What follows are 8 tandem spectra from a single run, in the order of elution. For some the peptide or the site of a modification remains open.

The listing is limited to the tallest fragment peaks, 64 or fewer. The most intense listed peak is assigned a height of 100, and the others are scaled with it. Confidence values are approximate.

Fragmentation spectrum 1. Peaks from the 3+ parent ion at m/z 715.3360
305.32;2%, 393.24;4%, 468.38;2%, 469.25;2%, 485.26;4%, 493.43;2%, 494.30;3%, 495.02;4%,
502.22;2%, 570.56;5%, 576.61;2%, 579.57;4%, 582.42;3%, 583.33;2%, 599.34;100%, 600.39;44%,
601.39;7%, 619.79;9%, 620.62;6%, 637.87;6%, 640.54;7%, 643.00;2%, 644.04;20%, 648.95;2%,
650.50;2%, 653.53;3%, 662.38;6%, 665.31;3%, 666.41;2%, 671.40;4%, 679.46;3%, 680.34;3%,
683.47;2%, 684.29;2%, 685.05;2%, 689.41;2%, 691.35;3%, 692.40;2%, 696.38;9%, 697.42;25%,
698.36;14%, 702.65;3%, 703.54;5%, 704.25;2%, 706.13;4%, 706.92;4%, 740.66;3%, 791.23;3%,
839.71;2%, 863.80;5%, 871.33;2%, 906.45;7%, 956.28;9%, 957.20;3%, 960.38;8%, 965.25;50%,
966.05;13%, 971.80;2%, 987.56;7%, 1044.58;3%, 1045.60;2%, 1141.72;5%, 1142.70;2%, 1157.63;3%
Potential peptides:
- SQPNHTPSGPPGPSSN(+0.98)PVSNGK (likely)
- SQPNHTPSGPPGPSSNPVSN(+0.98)GK (unlikely)
The doubt is over which residue is modified.
Ions assigned, assuming the first: 987.56 = y10, 1044.58 = y11, 1141.72 = y12, 619.79 = y13 2+, 740.66 = y16 2+, 965.25 = y20 2+, 644.04 = y20 3+, 665.31 = b6, 906.45 = b9, 1157.63 = b12, 671.40 = b14 2+, 956.28 = y20-H2O 2+, 1045.60 = y11 13C, 1142.70 = y12 13C

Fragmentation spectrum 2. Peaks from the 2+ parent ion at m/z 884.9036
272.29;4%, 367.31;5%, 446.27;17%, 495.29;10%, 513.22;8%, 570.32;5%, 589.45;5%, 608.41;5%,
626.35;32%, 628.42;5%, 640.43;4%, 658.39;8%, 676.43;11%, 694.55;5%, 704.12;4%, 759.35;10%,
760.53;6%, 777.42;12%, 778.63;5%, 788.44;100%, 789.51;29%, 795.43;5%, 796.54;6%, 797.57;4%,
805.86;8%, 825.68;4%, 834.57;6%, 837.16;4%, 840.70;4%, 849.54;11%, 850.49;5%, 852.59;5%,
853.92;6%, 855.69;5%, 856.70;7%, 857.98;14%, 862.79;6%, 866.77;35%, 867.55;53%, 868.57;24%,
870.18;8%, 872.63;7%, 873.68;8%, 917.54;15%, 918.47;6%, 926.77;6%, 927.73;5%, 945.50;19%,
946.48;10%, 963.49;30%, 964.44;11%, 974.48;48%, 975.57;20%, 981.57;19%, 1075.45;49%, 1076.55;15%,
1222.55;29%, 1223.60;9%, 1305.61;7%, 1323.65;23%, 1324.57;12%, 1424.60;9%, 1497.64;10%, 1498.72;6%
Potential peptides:
- ASSVTTFTGEPNMC(+71.04)PR (likely)
Ions assigned: 272.29 = y2, 788.44 = y6, 917.54 = y7, 974.48 = y8, 1075.45 = y9, 1222.55 = y10, 1424.60 = y12, 805.86 = y14 2+, 849.54 = y15 2+, 795.43 = b8, 852.59 = b9, 981.57 = b10, 1497.64 = b14, 676.43 = b7-H2O, 777.42 = b8-H2O, 834.57 = b9-H2O, 963.49 = b10-H2O, 446.27 = y3 or b5, 1323.65 = y11 or b13, 789.51 = y6 13C, 918.47 = y7 13C, 964.44 = b10-H2O 13C, 975.57 = y8 13C, 1076.55 = y9 13C, 1223.60 = y10 13C, 1498.72 = b14 13C

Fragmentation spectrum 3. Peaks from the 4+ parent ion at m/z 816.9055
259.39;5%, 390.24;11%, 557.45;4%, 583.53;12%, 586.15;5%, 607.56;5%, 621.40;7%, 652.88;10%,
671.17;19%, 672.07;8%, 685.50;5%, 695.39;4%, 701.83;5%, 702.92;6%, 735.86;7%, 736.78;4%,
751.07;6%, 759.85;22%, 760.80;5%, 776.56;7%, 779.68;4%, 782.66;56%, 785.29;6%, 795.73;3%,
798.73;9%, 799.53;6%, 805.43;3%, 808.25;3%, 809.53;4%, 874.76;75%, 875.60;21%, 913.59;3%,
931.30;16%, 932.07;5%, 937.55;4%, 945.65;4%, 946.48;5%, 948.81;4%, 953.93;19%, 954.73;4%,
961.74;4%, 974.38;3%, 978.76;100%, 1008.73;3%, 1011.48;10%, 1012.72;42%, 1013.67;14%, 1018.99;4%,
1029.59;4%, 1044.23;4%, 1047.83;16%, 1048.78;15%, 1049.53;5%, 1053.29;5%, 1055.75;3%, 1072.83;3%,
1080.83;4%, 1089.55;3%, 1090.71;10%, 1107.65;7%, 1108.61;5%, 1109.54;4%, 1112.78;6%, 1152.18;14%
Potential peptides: no confident match

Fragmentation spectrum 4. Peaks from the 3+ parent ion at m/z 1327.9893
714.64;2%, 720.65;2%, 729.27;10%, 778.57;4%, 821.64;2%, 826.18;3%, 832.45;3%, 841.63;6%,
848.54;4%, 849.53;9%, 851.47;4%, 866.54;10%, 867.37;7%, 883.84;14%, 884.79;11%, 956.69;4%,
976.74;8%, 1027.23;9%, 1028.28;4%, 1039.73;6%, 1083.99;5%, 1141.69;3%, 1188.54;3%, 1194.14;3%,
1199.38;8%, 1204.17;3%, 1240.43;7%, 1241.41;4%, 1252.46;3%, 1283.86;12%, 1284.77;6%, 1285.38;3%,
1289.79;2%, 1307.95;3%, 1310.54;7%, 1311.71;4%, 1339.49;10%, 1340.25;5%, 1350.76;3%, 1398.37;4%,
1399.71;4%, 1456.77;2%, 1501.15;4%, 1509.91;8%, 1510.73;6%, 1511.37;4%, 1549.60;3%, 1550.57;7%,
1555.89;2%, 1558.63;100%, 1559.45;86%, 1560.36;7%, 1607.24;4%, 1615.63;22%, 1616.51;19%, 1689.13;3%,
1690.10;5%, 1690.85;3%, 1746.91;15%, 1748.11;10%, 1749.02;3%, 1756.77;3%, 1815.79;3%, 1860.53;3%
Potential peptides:
- VYNLDFNPPQVQGIDDITGEPLVQ(+0.98)QEDDKPEAVAAR (unlikely)
- VYNLDFNPPQVQGIDDITGEPLVQQ(+0.98)EDDKPEAVAAR (unlikely)
- VYNLDFNPPQVQ(+0.98)GIDDITGEPLVQQEDDKPEAVAAR (unlikely)
The doubt is over which residue is modified.
Ions assigned, assuming the first: 841.63 = y8, 956.69 = y9, 729.27 = y13 2+, 883.84 = y16 2+, 976.74 = y18 2+, 1027.23 = y19 2+, 1083.99 = y20 2+, 1141.69 = y21 2+, 1283.86 = y24 2+, 1558.63 = y29 2+, 1615.63 = y30 2+, 1746.91 = y32 2+, 866.54 = b7, 1188.54 = b10, 1815.79 = b16, 1310.54 = y12-H2O, 849.53 = b7-NH3, 1339.49 = y25-H2O 2+ or y25-NH3 2+

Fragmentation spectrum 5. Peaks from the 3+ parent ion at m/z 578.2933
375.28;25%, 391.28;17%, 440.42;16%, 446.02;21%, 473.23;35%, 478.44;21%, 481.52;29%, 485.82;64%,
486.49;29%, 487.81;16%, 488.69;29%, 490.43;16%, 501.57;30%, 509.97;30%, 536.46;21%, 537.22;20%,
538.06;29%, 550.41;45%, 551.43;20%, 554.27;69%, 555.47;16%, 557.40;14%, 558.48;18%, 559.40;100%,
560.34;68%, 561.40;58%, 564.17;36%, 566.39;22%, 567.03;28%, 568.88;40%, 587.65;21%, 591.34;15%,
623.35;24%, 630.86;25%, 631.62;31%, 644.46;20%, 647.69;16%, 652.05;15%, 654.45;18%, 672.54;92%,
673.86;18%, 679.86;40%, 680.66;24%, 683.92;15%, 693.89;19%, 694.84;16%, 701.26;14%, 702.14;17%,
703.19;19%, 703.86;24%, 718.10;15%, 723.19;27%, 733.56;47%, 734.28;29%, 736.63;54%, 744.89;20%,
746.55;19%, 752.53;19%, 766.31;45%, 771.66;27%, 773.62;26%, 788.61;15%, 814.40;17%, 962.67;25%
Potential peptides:
- ELETVC(+57.02)N(+0.98)DVLALLDK (probable)
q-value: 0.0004 | Protein's organism: Mus musculus
Ions assigned: 375.28 = y3, 559.40 = y5, 672.54 = y6, 771.66 = y7, 501.57 = y9 2+, 630.86 = y11 2+, 473.23 = b4, 623.35 = b11 2+, 679.86 = b12 2+, 736.63 = b13 2+

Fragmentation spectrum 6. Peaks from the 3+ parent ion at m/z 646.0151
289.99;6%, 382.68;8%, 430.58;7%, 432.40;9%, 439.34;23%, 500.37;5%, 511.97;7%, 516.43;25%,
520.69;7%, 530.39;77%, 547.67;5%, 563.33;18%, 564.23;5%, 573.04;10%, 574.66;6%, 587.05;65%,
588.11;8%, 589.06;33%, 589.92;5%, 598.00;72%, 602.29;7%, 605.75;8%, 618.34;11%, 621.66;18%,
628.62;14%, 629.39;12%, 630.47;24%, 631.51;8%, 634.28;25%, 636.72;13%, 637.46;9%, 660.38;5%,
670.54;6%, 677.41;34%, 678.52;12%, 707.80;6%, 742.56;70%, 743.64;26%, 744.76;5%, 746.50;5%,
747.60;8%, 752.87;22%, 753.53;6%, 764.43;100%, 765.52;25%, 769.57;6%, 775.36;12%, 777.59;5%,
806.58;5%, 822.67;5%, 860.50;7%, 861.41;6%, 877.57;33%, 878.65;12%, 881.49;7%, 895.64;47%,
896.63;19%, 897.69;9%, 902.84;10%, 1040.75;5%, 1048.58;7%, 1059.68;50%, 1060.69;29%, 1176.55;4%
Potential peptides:
- TPGIIFIPGYLSNMN(+0.98)GIK (probable)
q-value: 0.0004 | Protein's organism: Mus musculus
Ions assigned: 432.40 = y4, 563.33 = y5, 677.41 = y6, 764.43 = y7, 382.68 = y7 2+, 877.57 = y8, 439.34 = y8 2+, 598.00 = y11 2+, 742.56 = b7, 1059.68 = b10, 530.39 = b10 2+, 587.05 = b11 2+, 630.47 = b12 2+, 752.87 = b14 2+, 895.64 = b17 2+, 660.38 = y6-NH3, 746.50 = y7-H2O, 511.97 = y9-H2O 2+, 589.06 = y11-H2O 2+, 621.66 = b12-H2O 2+, 564.23 = y5 13C, 678.52 = y6 13C, 743.64 = b7 13C, 765.52 = y7 13C, 878.65 = y8 13C, 1060.69 = b10 13C

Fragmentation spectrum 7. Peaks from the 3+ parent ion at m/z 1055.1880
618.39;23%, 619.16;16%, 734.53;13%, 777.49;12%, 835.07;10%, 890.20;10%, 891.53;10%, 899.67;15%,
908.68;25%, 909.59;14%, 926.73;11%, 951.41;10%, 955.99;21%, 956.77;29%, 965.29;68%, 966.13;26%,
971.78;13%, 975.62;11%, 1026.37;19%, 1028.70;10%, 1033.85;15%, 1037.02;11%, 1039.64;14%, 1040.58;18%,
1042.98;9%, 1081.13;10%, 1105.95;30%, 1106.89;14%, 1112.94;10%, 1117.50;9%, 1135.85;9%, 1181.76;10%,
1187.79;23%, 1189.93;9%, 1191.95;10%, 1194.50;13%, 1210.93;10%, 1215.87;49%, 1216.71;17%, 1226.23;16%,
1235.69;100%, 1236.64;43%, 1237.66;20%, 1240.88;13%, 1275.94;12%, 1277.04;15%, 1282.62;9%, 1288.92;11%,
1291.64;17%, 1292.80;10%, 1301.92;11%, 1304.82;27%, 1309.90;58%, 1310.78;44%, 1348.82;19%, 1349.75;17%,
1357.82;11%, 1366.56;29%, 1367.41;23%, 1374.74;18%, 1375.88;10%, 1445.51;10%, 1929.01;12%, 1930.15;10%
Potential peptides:
- FDGILGMGYPHISVN(+0.98)NVLPVFDNLM(+15.99)QQK (possible)
- FDGILGMGYPHISVNN(+0.98)VLPVFDNLM(+15.99)QQK (unlikely)
The doubt is over which residue is modified.
Ions assigned, assuming the first: 777.49 = y6, 1039.64 = y8, 1235.69 = y10, 618.39 = y10 2+, 1348.82 = y11, 1105.95 = y19 2+, 1215.87 = y21 2+, 1309.90 = y23 2+, 1366.56 = y24 2+, 734.53 = b7, 908.68 = b17 2+, 1929.01 = b18, 965.29 = b18 2+, 1194.50 = b22 2+, 1445.51 = b26 2+, 899.67 = b17-H2O 2+, 955.99 = b18-H2O 2+, 1236.64 = y10 13C, 1349.75 = y11 13C, 1930.15 = b18 13C

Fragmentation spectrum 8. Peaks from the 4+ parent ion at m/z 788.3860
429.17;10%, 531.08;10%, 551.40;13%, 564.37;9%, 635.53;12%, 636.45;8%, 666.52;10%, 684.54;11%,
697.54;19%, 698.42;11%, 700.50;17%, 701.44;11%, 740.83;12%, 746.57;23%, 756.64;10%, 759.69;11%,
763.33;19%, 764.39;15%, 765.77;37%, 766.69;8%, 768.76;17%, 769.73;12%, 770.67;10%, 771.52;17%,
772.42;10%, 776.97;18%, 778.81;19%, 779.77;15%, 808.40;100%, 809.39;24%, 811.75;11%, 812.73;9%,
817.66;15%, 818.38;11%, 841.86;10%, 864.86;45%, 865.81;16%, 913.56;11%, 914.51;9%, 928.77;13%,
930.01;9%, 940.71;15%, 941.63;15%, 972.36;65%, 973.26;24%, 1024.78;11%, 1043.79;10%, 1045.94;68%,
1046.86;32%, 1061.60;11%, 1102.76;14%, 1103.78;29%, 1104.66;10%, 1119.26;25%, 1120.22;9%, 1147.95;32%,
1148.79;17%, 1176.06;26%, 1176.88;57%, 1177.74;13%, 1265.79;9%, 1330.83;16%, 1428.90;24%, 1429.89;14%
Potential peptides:
- QEN(+0.98)QEAVGGFFSQIGELYVVHHLWAYK (unlikely)
- Q(+0.98)ENQEAVGGFFSQIGELYVVHHLWAYK (unlikely)
- QENQ(+0.98)EAVGGFFSQIGELYVVHHLWAYK (unlikely)
The doubt is over which residue is modified.
Ions assigned, assuming the first: 1428.90 = y11, 808.40 = y13 2+, 864.86 = y14 2+, 928.77 = y15 2+, 972.36 = y16 2+, 1045.94 = y17 2+, 697.54 = y17 3+, 1119.26 = y18 2+, 746.57 = y18 3+, 1147.95 = y19 2+, 765.77 = y19 3+, 1176.06 = y20 2+, 1061.60 = b10, 768.76 = b14 2+, 817.66 = y21 3+ or y6, 1429.89 = y11 13C

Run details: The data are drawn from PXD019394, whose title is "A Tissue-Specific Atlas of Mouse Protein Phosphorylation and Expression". The sample was sourced from Mus musculus. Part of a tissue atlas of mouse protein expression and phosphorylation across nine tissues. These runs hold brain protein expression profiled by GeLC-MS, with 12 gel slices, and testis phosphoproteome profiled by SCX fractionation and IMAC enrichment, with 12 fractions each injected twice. Protease used: trypsin. Setup: LTQ Orbitrap, CID. Low-resolution MS/MS; allow 0.5 m/z on fragment masses.